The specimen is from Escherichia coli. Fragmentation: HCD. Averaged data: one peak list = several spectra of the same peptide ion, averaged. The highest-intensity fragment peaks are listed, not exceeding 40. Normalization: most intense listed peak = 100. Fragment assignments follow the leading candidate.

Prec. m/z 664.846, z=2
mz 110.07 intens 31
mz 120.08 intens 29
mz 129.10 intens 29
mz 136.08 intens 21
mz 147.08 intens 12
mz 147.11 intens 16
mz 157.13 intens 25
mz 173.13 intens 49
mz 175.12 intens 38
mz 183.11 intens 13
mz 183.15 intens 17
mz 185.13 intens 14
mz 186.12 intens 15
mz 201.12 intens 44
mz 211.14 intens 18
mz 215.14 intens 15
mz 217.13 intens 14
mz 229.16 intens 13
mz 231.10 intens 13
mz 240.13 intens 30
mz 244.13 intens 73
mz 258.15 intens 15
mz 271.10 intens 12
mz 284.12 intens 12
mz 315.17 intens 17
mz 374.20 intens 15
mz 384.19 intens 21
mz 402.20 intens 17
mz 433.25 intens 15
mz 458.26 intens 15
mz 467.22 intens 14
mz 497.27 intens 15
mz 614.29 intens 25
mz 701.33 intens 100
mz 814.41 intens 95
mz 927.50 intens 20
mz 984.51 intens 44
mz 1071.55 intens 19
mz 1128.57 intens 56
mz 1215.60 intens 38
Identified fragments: {"175.12": "y1", "467.22": "y3", "614.29": "y4", "701.33": "y5", "814.41": "y6", "927.50": "y7", "984.51": "y8", "1071.55": "y9", "1128.57": "y10", "1215.60": "y11", "201.12": "b2", "258.15": "b3", "402.20": "b5", "183.11": "b2-H2O", "240.13": "b3-H2O", "384.19": "b5-H2O", "497.27": "b6-H2O", "173.13": "a2", "374.20": "a5", "315.17": "int GSGL", "120.08": "Imm-F", "136.08": "Imm-Y"}
Proposed peptide: LSGSGLLSFYER
Est. probability: 99%
Theoretical neutral mass: 1327.6772 Da
Explained intensity: 67%
Order taken from the database: Y10-E11